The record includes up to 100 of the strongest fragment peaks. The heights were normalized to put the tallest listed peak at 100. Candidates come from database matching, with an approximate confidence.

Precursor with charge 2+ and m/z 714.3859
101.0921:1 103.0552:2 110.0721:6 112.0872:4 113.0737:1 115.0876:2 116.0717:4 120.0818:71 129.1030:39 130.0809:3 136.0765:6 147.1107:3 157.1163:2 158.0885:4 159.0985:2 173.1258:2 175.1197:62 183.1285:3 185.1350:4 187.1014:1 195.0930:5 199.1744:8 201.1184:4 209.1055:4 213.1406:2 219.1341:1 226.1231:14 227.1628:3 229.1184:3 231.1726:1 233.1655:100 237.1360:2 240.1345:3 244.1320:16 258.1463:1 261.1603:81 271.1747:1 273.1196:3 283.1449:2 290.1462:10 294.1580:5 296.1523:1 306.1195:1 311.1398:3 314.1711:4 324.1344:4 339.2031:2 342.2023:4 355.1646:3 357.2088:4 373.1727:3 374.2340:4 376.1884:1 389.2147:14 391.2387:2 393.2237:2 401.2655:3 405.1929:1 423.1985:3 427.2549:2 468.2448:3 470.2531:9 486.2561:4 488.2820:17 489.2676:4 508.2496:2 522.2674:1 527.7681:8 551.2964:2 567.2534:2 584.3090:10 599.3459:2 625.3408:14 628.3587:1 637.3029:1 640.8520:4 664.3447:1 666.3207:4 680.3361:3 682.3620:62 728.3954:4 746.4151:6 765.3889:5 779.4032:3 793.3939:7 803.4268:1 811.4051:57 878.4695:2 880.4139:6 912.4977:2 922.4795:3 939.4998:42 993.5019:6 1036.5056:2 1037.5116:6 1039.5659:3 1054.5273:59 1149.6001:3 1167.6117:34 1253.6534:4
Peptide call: FLIDKEGHVVDR, probability 99%
Modified residues: none
Formula: C64H102N18O19
Calculated monoisotopic mass: 1426.7569 Da
Error: +0.3 ppm
Explained intensity: 76%
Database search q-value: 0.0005
Organism: Solanum tuberosum
Neutral mass: 1426.757 Da
Peak assignments: 110.0721 imm(H); 112.0872 imm(R-17); 120.0818 imm(F); 175.1197 y1; 229.1184 int. ID; 233.1655 a2; 237.1360 int. HV; 240.1345 int. KE-18; 258.1463 int. KE; 261.1603 b2; 273.1196 y2-17; 290.1462 y2; 294.1580 int. GHV; 314.1711 int. VVD; 342.2023 int. LID; 373.1727 int. DKE; 389.2147 y3; 393.2237 int. GHVV; 423.1985 int. EGHV; 470.2531 y8^2; 486.2561 int. IDKE; 488.2820 y4; 489.2676 b4; 527.7681 y9^2; 584.3090 y10^2; 625.3408 y5; 640.8520 y11^2; 682.3620 y6; 728.3954 b6-18; 746.4151 b6; 793.3939 y7-18; 803.4268 b7; 811.4051 y7; 922.4795 b8-18; 939.4998 y8; 1039.5659 b9; 1054.5273 y9; 1149.6001 y10-18; 1167.6117 y10; 1253.6534 b11

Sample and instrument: Sample from Solanum tuberosum. The sample: material: tuber tissue. Enzyme used for proteolysis: trypsin. Spectrometer: Q Exactive.